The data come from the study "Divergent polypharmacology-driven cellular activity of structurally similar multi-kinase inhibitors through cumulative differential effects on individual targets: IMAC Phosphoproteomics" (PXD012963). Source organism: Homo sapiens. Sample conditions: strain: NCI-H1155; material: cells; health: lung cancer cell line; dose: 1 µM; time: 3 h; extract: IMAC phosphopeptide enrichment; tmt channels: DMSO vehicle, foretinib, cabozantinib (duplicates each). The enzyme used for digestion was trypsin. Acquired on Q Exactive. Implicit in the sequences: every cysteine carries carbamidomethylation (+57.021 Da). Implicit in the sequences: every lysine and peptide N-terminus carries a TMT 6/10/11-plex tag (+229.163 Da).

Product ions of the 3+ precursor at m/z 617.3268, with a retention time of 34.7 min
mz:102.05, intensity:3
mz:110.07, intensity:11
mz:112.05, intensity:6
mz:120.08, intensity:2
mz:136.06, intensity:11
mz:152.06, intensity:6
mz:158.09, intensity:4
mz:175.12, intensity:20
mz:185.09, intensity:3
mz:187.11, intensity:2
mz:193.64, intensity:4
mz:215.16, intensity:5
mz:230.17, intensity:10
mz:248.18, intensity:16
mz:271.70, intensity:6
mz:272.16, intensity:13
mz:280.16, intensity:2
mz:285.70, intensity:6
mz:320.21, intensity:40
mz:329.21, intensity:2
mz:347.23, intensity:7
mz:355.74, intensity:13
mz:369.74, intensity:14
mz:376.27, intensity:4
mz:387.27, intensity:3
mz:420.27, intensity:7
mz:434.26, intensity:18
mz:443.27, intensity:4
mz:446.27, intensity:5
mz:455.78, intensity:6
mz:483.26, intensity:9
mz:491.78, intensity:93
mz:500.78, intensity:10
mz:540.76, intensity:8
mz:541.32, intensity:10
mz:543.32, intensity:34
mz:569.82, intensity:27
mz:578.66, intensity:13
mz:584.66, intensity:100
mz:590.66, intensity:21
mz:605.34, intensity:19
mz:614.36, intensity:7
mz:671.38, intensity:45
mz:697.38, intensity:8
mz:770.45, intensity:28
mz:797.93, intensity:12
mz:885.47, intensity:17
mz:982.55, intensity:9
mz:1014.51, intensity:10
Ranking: {"RALS[+79.9663]VEDVGAPSLAR": "secure, 99%"}
Modified residues: phosphorylation on S4
Calculated mass: 1848.9662 Da
Mass error: -4.1 ppm
Protein match: Uncharacterized protein KIAA1614 (KIAA1614, Q5VZ46)
Measured neutral mass: 1848.959 Da
Peak annotations:
* 102.05 = E immonium
* 158.09 = y1-NH3+
* 175.12 = y1+
* 185.09 = PS internal
* 193.64 = b1++
* 230.17 = intact tag
* 272.16 = y5++
* 285.70 = b3++
* 320.21 = b4-H3PO4++
* 369.74 = b5-H3PO4++
* 434.26 = b6-H3PO4++
* 446.27 = y4+
* 491.78 = b7-H3PO4++
* 540.76 = b7++
* 543.32 = y5+
* 569.82 = b9-H3PO4++
* 584.66 = precursor-H3PO4+++
* 605.34 = b10-H3PO4++
* 614.36 = y6+
* 671.38 = y7+
* 697.38 = b12-H3PO4++
* 770.45 = y8+
* 885.47 = y9+
* 982.55 = b7-H3PO4+
* 1014.51 = y10+